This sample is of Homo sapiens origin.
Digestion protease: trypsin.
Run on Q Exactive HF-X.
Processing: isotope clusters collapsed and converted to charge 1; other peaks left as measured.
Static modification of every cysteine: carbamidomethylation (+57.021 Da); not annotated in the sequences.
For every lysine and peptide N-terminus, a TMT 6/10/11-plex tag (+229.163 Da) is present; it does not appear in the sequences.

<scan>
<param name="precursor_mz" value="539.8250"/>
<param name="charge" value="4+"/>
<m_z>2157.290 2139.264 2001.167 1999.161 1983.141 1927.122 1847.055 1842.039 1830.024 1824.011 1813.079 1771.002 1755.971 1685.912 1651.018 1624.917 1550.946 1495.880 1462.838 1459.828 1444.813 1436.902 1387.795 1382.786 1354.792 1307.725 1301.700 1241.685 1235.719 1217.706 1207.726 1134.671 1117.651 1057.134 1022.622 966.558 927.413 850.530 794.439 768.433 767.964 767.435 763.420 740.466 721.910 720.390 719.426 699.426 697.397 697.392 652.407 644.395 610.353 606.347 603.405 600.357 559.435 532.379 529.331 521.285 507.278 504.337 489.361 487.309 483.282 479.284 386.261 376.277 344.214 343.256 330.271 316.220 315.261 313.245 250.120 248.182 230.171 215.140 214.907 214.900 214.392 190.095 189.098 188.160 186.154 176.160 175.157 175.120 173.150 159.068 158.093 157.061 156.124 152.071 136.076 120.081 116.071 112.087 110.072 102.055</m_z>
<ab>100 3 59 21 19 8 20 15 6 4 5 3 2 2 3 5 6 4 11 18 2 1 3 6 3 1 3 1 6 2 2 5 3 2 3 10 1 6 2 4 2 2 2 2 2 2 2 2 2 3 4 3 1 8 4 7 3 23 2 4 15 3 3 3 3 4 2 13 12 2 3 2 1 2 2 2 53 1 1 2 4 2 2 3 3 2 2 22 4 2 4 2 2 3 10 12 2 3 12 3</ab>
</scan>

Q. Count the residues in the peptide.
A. The peptide is 12 residues long.

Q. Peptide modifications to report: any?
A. No, there is none to report.

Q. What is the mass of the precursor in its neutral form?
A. A neutral mass of 2155.271 Da follows from (m/z − 1.00728) × 4.

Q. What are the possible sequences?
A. NYVNGKTFLEKR
Estimated confidence: 99%
Other candidates: none in contention

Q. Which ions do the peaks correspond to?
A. y1 (175.120) | y2 (532.379) | y6 (1022.622) | y8 (1436.902) | y9 (1550.946) | y11 (1813.079) | b1 (344.214) | b2 (507.278) | b3 (606.347) | b4 (720.390) | b6 (1134.671) | b7 (1235.719) | b8 (1382.786) | b9 (1495.880) | b10 (1624.917) | y1-17 (158.093) | y3-17 (644.395) | b6-17 (1117.651) | b7-18 (1217.706) | a1 (316.220) | a2 (479.284) | a7 (1207.726) | a8 (1354.792) | NGK internal (529.331) | imm. E (102.055) | imm. R-17 (112.087) | imm. F (120.081) | imm. Y (136.076) | tag ion (230.171)